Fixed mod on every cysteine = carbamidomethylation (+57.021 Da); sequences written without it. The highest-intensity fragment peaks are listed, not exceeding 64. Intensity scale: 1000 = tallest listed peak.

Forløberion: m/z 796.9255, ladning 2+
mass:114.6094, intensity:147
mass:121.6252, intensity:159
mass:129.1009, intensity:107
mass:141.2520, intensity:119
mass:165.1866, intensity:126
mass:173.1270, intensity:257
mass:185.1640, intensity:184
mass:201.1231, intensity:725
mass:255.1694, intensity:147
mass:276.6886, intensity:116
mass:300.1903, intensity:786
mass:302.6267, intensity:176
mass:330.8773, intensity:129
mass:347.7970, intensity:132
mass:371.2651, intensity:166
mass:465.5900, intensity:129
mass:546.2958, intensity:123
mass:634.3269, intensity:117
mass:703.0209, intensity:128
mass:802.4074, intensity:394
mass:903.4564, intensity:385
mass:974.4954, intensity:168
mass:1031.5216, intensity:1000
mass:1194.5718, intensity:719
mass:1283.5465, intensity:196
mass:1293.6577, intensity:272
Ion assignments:
546.2958,y6
802.4074,y9
903.4564,y10
974.4954,y11
1031.5216,y12
1194.5718,y13
1293.6577,y14
201.1231,b2
300.1903,b3
173.1270,a2
Shortlist:
1. TVVVYGATGAQGGSVAR [0.99]
Monoisotopic mass: 1591.8318 Da | Share of listed intensity explained: 68% | Backbone bonds with an ion: 8 of 16 | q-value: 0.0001 | Protein: NmrA-like domain-containing protein (ASPBRDRAFT_135301, A0A1L9U7E2) | Position in protein: 7-23 | Taxon: Aspergillus brasiliensis | Order not fixed by the main ion series: T1-V2, G9-Q11, G12-R17

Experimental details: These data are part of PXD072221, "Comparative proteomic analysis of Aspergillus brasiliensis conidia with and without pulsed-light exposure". This one is from Aspergillus brasiliensis CBS 101740. Conditions of this sample: strain: CBS 101740; material: conidia; treatment: pulsed light; dose: 1.24 J/cm2. The peptides result from digestion with trypsin. The instrument used was Q Exactive HF.